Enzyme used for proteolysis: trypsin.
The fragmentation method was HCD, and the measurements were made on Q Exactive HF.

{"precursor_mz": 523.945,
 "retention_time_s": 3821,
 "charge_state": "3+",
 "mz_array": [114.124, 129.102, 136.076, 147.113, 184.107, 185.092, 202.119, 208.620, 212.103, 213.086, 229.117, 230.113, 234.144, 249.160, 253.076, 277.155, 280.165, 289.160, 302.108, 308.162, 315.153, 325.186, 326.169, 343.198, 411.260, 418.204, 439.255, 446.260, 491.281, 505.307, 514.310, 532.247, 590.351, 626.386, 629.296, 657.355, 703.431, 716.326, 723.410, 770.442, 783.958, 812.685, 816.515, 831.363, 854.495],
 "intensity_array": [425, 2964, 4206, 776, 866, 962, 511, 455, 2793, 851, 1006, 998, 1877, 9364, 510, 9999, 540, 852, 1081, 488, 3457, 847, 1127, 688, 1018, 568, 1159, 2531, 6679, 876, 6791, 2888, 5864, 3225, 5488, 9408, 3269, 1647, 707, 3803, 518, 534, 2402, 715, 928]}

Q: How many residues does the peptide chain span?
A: 14 residues.

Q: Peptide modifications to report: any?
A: No, none to report.

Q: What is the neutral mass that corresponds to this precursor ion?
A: Using (m/z − 1.00728) × 3, the mass is 1568.813 Da.

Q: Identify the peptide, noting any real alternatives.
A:
1. KIGVLDIDSPNENR: 99%

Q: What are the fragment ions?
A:
- 289.160: y2
- 418.204: y3
- 532.247: y4
- 629.296: y5
- 315.153: y5^2+
- 716.326: y6
- 831.363: y7
- 626.386: b6
- 854.495: b8
Likely interfering peptide: QTILVSGLSK [z=2] - y1 147.113, b2 230.113, y2 234.144, b3 343.198, y5 491.281, y6 590.351, y7 703.431, y8 816.515